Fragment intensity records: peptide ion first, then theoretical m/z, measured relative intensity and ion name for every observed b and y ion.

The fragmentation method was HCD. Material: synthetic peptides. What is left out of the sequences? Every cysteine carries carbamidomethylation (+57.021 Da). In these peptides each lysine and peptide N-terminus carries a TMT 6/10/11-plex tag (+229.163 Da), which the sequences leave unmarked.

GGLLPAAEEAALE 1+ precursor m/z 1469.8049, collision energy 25
(287.192 2) "b1+"
(344.213 3) "b2+"
(457.297 21) "b3+"
(570.381 100) "b4+"
(667.434 4) "b5+"
(738.471 22) "b6+"
(809.508 25) "b7+"
(900.431 29) "y9+"
(938.551 26) "b8+"
(1013.515 4) "y10+"
(1067.593 32) "b9+"
(1138.631 38) "b10+"
(1183.620 1) "y12+"
(1209.668 56) "b11+"
(1322.752 50) "b12+"

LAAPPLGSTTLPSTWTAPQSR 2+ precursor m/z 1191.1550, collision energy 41
(175.119 6) "y1+"
(262.151 2) "y2+"
(343.254 57) "b1+"
(414.291 100) "b2+"
(485.328 49) "b3+"
(487.262 15) "y4+"
(558.299 8) "y5+"
(582.381 4) "b4+"
(659.347 5) "y6+"
(792.518 1) "b6+"
(845.426 3) "y7+"
(946.474 2) "y8+"
(1033.506 1) "y9+"
(1130.559 16) "y10+"
(1138.667 1) "b10+"
(1243.643 3) "y11+"
(1344.691 2) "y12+"
(1445.738 2) "y13+"
(1589.792 1) "y15+"
(1896.981 1) "y18+"

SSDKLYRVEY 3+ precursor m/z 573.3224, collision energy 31
(182.081 15) "y1+"
(311.124 3) "y2+"
(317.202 6) "b1+"
(404.234 3) "b2+"
(410.192 1) "y3+"
(438.763 22) "b4++"
(495.305 64) "b5++"
(566.293 4) "y4+"
(576.837 38) "b6++"
(600.353 100) "y7++"
(654.887 6) "b7++"
(657.866 6) "y8++"
(701.382 19) "y9++"
(729.357 6) "y5+"
(768.943 3) "b9++"
(842.441 4) "y6+"

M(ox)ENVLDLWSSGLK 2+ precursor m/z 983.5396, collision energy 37
(376.276 100) "y1+"
(377.206 13) "b1+"
(489.360 24) "y2+"
(506.248 9) "b2+"
(546.381 54) "y3+"
(620.291 16) "b3+"
(633.413 58) "y4+"
(720.445 88) "y5+"
(832.444 6) "b5+"
(906.525 62) "y6+"
(947.471 24) "b6+"
(1019.609 73) "y7+"
(1060.555 9) "b7+"
(1134.636 35) "y8+"
(1246.634 3) "b8+"
(1247.720 30) "y9+"
(1333.666 1) "b9+"
(1346.788 8) "y10+"
(1460.831 9) "y11+"
(1589.874 7) "y12+"

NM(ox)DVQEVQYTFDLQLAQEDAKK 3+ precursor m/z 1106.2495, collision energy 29
(376.276 33) "y1+"
(402.789 100) "y3++"
(460.302 11) "y4++"
(588.853 11) "y6++"
(606.275 33) "b3+"
(624.372 22) "y7++"
(680.914 22) "y8++"
(705.344 22) "b4+"
(744.943 22) "y9++"
(801.485 56) "y10++"
(804.571 33) "y3+"
(833.402 22) "b5+"
(919.598 22) "y4+"
(932.533 11) "y12++"
(962.445 44) "b6+"
(983.057 11) "y13++"
(1048.640 33) "y5+"
(1061.513 67) "b7+"
(1064.588 22) "y14++"
(1128.617 22) "y15++"
(1176.699 44) "y6+"
(1178.152 11) "y16++"
(1189.572 44) "b8+"
(1247.736 67) "y7+"
(1306.702 11) "y18++"
(1352.635 22) "b9+"
(1356.236 22) "y19++"
(1360.820 44) "y8+"
(1488.879 22) "y9+"
(1715.778 11) "b12+"

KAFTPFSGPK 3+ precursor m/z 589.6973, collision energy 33
(237.168 7) "y2++"
(265.679 2) "y3++"
(294.218 5) "b1++"
(329.736 11) "b2++"
(376.276 7) "y1+"
(382.729 1) "y5++"
(403.270 43) "b3++"
(431.255 23) "y6++"
(453.794 100) "b4++"
(473.328 25) "y2+"
(481.779 5) "y7++"
(502.321 3) "b5++"
(530.350 34) "y3+"
(575.855 39) "b6++"
(587.428 5) "b1+"
(617.382 54) "y4+"
(619.371 27) "b7++"
(647.882 17) "b8++"
(658.465 3) "b2+"
(764.450 16) "y5+"
(861.503 42) "y6+"
(906.581 16) "b4+"
(962.551 7) "y7+"
(1109.619 2) "y8+"
(1180.656 1) "y9+"

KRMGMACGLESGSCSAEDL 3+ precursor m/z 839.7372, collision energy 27
(132.102 2) "y1+"
(247.129 5) "y2+"
(732.406 2) "b9++"
(796.927 4) "b10++"
(840.443 100) "b11++"
(868.954 3) "b12++"
(912.470 3) "b13++"
(992.485 2) "b14++"
(1036.001 2) "b15++"
(1071.520 4) "b16++"
(1136.041 3) "b17++"
(1193.555 1) "b18++"

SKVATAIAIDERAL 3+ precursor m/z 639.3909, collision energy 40
(132.102 5) "y1+"
(203.139 6) "y2+"
(317.202 7) "b1+"
(337.734 15) "b2++"
(359.240 22) "y3+"
(387.268 18) "b3++"
(422.786 31) "b4++"
(473.310 53) "b5++"
(488.283 100) "y4+"
(508.829 75) "b6++"
(565.371 35) "b7++"
(600.889 30) "b8++"
(603.310 7) "y5+"
(657.431 2) "b9++"
(674.460 3) "b2+"
(714.945 11) "b10++"
(716.394 4) "y6+"
(773.529 3) "b3+"
(779.466 2) "b11++"
(787.431 11) "y7+"
(800.485 2) "y13++"
(900.515 4) "y8+"
(945.613 3) "b5+"
(971.552 4) "y9+"
(1016.650 3) "b6+"
(1072.600 4) "y10+"
(1129.734 1) "b7+"
(1143.637 5) "y11+"
(1200.772 2) "b8+"
(1242.705 2) "y12+"

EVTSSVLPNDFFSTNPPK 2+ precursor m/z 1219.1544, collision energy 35
(359.213 19) "b1+"
(376.276 40) "y1+"
(458.281 16) "b2+"
(473.328 19) "y2+"
(559.329 11) "b3+"
(570.381 100) "y3+"
(646.361 11) "b4+"
(684.424 13) "y4+"
(733.393 36) "b5+"
(785.472 5) "y5+"
(832.461 49) "b6+"
(872.504 9) "y6+"
(945.545 68) "b7+"
(1019.572 4) "y7+"
(1156.641 2) "b9+"
(1166.641 6) "y8+"
(1271.668 10) "b10+"
(1281.668 1) "y9+"
(1395.711 1) "y10+"
(1418.736 4) "b11+"
(1492.763 16) "y11+"
(1565.805 3) "b12+"
(1605.847 4) "y12+"
(1652.837 1) "b13+"
(1867.927 4) "b15+"

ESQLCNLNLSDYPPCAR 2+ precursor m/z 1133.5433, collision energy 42
(175.119 43) "y1+"
(246.156 11) "y2+"
(359.213 53) "b1+"
(446.245 46) "b2+"
(503.239 18) "y4+"
(574.303 60) "b3+"
(600.292 51) "y5+"
(687.387 28) "b4+"
(763.356 100) "y6+"
(847.418 16) "b5+"
(878.383 5) "y7+"
(961.461 25) "b6+"
(1074.545 7) "b7+"
(1078.499 4) "y9+"
(1188.588 5) "b8+"